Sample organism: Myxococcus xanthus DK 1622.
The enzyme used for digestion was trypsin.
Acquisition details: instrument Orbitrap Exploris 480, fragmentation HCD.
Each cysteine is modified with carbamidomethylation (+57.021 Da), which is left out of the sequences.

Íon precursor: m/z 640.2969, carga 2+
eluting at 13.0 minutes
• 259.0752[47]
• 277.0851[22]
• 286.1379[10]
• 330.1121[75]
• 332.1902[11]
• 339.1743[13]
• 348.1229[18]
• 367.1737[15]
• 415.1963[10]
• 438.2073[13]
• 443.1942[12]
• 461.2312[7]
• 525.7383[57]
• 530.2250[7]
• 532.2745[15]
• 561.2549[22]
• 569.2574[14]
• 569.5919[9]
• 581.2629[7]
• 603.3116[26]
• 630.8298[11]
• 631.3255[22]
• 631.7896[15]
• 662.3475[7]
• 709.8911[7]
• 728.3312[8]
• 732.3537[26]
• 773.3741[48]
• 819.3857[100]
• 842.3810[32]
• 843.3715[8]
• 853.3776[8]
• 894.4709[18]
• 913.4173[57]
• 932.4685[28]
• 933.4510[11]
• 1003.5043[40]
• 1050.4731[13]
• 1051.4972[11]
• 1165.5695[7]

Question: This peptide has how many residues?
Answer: 12 amino acid residues.

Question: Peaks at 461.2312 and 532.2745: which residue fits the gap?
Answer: Between the peaks lies a gap of 71.0433, matching alanine (A), for which the residue mass is 71.0371.

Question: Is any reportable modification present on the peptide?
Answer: Yes. Modification(s): oxidation on M2.

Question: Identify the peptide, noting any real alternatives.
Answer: EM[Oxidation]ALSEAAENAK
Assignment confidence: 0.99
Competing matches: -

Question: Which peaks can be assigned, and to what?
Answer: y8 819.3857; b3-H2O 330.1121; b2-H2O 259.0752; y10 1003.5043; y9 932.4685; y7 732.3537; y6 603.3116; b2 277.0851; b3 348.1229; y5 532.2745; prec-NH3^2 631.7896; b4-H2O 443.1942; y3 332.1902; y4 461.2312; b5-H2O 530.2250

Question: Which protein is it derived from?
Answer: Tetratricopeptide repeat protein (MXAN_4208, Q1D4P0), residues 203 to 214.